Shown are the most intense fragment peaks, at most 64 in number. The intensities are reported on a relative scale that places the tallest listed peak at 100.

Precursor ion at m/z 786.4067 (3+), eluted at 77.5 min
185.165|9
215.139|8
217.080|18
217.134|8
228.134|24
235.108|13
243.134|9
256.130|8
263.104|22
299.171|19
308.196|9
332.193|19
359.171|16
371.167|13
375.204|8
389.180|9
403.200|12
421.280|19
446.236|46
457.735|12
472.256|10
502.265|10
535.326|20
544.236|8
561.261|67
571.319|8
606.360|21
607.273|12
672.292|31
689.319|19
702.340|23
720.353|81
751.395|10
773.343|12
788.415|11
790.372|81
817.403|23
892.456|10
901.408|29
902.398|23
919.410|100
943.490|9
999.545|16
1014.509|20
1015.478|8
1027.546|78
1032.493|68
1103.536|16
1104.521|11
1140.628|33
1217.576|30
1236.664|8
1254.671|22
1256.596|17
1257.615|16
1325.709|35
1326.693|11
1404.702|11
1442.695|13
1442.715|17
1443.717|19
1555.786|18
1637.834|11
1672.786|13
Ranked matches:
  FDTDKLPPILNALETQN[+0.9840]NGQK (leaning)
  FDTDKLPPILNALETQNN[+0.9840]GQK (doubtful)
The fragments leave the site open.
Source protein: ATP synthase subunit beta (SMACR_04164, A0A8S8ZKG8); Measured neutral mass: 2356.198 Da
Assigned peaks for the first candidate:
332.193	y3
446.236	y4
561.261	y5
689.319	y6
790.372	y7
919.410	y8
1032.493	y9
1103.536	y10
1217.576	y11
1637.834	y15
263.104	b2
607.273	b5
720.353	b6
817.403	b7
457.735	b8^2
1027.546	b9
1140.628	b10
1254.671	b11
1325.709	b12
544.236	y5-17
672.292	y6-17
773.343	y7-17
901.408	y8-18
1015.478	y9-17
702.340	b6-18
1236.664	b11-18
235.108	a2
999.545	a9
215.139	int(LE-28)
217.080	int(DT)
228.134	int(LN)
243.134	int(LE)
299.171	int(LNA)
308.196	int(LPP)
421.280	int(LPPI)
535.326	int(PPILN)
606.360	int(PPILNA)

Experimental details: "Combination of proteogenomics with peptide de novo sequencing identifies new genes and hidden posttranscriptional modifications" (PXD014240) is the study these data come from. The sample was taken from Sordaria macrospora. Sample details: strain: R19027 (wild type); genotype: wild type; genome: PRJNA391581; material: mycelium; time: 7 days; medium: BMM liquid medium; method: trypsin digestion, pH 8. Digest: trypsin.